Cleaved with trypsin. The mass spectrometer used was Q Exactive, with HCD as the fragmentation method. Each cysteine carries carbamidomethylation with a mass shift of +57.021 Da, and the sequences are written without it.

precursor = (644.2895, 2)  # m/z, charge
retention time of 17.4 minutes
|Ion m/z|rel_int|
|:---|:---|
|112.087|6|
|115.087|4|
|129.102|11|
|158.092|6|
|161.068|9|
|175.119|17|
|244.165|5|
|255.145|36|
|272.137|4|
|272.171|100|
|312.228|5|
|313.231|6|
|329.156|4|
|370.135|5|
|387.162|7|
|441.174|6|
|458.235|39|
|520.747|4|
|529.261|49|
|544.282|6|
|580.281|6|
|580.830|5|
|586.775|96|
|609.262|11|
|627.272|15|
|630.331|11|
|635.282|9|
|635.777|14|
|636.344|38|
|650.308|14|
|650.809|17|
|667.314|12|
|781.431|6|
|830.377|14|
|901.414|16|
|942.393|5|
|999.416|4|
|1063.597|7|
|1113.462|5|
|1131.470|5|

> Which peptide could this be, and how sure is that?
1. DDRAYSSFGGGR: 99%

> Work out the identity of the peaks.
586.775,y11^2
529.261,y10^2
175.119,y1
901.414,y9
830.377,y8
635.777,p-NH3^2
667.314,y7
635.282,p-H2O^2
387.162,b3
158.092,y1-NH3
112.087,R-NH3 immonium
580.281,y6
441.174,b4-NH3
370.135,b3-NH3
1113.462,b11
942.393,b8
329.156,y4-NH3
520.747,y10-NH3^2
999.416,b9
272.137,y3-NH3

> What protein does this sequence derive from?
Eukaryotic translation initiation factor 4H (EIF4H, Q15056), residues 8 to 19.

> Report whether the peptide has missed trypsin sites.
1: after R3.

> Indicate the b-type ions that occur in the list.
b3, b8, b9 and b11.